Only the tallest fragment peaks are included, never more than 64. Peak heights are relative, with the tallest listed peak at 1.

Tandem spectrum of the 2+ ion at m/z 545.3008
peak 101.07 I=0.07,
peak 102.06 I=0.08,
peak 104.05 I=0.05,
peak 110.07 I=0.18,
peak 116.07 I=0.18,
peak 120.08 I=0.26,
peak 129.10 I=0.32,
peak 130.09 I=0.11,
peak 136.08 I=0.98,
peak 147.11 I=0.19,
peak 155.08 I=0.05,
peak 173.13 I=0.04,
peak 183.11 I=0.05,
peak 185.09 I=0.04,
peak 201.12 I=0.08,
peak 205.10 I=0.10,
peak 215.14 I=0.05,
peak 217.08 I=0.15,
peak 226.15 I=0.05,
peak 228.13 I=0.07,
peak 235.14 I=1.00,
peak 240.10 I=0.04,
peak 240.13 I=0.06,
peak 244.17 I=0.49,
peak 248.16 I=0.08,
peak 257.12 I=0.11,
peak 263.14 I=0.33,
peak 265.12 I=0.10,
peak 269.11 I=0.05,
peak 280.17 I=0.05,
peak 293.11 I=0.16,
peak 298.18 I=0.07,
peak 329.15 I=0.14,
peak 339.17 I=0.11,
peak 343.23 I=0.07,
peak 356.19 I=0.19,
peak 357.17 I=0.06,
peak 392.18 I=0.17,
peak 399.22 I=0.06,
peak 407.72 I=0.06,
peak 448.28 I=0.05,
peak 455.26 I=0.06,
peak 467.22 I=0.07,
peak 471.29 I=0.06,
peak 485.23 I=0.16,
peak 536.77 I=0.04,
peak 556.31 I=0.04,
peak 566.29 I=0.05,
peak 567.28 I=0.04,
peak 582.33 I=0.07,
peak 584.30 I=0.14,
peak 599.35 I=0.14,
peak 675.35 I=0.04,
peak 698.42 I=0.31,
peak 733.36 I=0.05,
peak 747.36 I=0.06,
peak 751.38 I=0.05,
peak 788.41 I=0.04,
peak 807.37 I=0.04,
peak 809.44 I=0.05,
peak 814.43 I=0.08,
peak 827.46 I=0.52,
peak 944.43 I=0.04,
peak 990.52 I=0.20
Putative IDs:
#1 VYEVQQVPK | secure, 99%
PTMs: none; Explained intensity: 70%; Bonds covered: 8 of 8; Organism: Homo sapiens; Observed mass: 1088.587 Da; Peptide ends: one end was not made by the enzyme; Order taken from the database: none
Identified fragments: 235.14: a_2, 136.08: immonium Y, 827.46: y_7, 244.17: y_2, 263.14: b_2, 129.10: y_1-18, 698.42: y_6, 990.52: y_8, 147.11: y_1, 356.19: internal VQQ, 392.18: b_3, 485.23: internal EVQQ, 293.11: internal YE, 599.35: y_5, 339.17: internal EVQ-18, 257.12: internal QQ, 130.09: y_1-17, 265.12: internal YE-28, 102.06: immonium E, 228.13: internal VQ, 343.23: y_3, 101.07: immonium Q, 747.36: b_6, 471.29: y_4, 357.17: internal EVQ, 455.26: internal VQQV, 226.15: y_2-18

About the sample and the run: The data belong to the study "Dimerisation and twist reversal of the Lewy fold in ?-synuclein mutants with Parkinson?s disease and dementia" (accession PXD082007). The sample material stems from Homo sapiens. Proteolysis was carried out with trypsin. Fragmentation was done with HCD.